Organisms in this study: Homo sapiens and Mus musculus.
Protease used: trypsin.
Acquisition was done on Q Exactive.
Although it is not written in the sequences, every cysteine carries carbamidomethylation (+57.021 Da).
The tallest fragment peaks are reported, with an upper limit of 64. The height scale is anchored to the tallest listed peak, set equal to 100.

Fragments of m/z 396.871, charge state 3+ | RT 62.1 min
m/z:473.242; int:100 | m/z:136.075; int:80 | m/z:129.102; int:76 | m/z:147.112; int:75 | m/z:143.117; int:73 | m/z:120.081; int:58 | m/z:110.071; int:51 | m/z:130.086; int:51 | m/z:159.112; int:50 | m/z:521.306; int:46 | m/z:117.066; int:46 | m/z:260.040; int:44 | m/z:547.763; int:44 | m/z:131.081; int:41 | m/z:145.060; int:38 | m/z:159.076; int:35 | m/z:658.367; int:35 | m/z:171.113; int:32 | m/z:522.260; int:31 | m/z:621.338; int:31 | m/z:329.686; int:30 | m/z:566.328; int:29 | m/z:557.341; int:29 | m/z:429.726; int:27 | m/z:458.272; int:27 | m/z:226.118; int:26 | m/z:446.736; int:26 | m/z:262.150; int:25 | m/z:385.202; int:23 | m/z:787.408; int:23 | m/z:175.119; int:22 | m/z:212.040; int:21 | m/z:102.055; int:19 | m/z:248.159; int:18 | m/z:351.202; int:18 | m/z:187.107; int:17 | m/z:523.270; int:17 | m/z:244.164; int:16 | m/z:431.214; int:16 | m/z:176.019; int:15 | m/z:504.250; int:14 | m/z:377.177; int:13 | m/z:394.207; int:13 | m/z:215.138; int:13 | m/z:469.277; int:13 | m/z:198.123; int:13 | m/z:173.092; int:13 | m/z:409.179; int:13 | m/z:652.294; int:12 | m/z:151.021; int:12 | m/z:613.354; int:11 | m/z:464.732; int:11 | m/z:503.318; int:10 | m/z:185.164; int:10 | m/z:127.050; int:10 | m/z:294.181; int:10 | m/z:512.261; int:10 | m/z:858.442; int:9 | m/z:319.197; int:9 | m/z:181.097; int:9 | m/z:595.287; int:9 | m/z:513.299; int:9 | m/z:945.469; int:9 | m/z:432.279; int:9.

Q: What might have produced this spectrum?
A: GSVSAEHGLGFK
P(correct): 0.99

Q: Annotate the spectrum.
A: {"147.112": "y1 +K", "294.181": "y2 +F", "351.202": "y3 +G", "521.306": "y5 +GL", "658.367": "y6 +H", "329.686": "y6++", "787.408": "y7 +E", "394.207": "y7++", "858.442": "y8 +A", "429.726": "y8++", "945.469": "y9 +S", "473.242": "y9++", "145.060": "b2 +GS", "129.102": "y1-H2O", "130.086": "y1-NH3", "385.202": "y7-H2O++", "464.732": "y9-NH3++", "127.050": "b2-H2O", "226.118": "b3-H2O", "117.066": "a2", "131.081": "internal SA-CO", "143.117": "internal GL-CO", "159.076": "internal SA", "159.112": "internal SV-CO", "171.113": "internal GL", "187.107": "internal SV", "102.055": "immonium E", "110.071": "immonium H", "120.081": "immonium F"}
Likely interfering peptide: KLEAAATALATK (3+, m/z 396.57): y2 248.159, y3 319.197, y4 432.279, y5 503.318, b5 513.299